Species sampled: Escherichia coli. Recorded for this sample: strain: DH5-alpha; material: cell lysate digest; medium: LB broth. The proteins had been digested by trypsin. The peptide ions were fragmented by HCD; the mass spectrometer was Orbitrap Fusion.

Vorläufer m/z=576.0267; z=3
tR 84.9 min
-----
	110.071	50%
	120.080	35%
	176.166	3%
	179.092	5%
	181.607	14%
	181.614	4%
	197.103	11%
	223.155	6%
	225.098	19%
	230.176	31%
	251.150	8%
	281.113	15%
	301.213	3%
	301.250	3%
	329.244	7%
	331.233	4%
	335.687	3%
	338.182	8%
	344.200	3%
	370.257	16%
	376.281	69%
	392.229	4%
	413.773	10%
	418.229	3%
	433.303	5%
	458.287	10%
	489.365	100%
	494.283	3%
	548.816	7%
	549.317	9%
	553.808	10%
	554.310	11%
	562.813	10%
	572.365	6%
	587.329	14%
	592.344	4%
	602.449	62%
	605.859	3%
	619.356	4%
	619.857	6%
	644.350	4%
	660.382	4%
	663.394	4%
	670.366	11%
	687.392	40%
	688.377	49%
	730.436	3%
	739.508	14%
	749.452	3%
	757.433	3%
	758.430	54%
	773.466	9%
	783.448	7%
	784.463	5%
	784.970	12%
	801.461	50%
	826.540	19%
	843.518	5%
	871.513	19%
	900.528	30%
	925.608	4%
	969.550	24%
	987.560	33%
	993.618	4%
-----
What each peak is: 376.281 y_1 +K[TMT6plex], 489.365 y_2 +L, 602.449 y_3 +L, 739.508 y_4 +H, 370.257 y_4++, 826.540 y_5 +S, 413.773 y_5++, 925.608 y_6 +V, 329.244 b_1 +[TMT6plex]-V, 458.287 b_2 +E, 587.329 b_3 +E, 688.377 b_4 +T, 801.461 b_5 +L, 900.528 b_6 +V, 987.560 b_7 +S, 562.813 b_8++ +H, 619.356 b_9++ +L, 670.366 b_4-H2O, 783.448 b_5-H2O, 969.550 b_7-H2O, 553.808 b_8-H2O++, 301.250 a_1, 660.382 a_4, 773.466 a_5, 197.103 int SH-CO, 223.155 int HL-CO, 225.098 int SH, 251.150 int HL, 338.182 int SHL, 110.071 Imm-H, 554.310 b_8-H2O++ isotope, 619.857 b_9++ isotope
Possible sequences: {"[TMT6plex]-VEETLVSHLLK[TMT6plex]": 0.99}
Elemental formula: C73[13C]8H138N16[15N]2O22
Mass error: +8.1 ppm
Share of listed intensity explained: 68%
Cleavages seen: 10 of 10
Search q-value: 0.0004
From protein: NADPH-dependent 7-cyano-7-deazaguanine reductase (queF, Q8X6S9)
Position in protein: 177-187
Species: Escherichia coli
Precursor neutral mass: 1725.058 Da
Order not fixed by the main ion series: none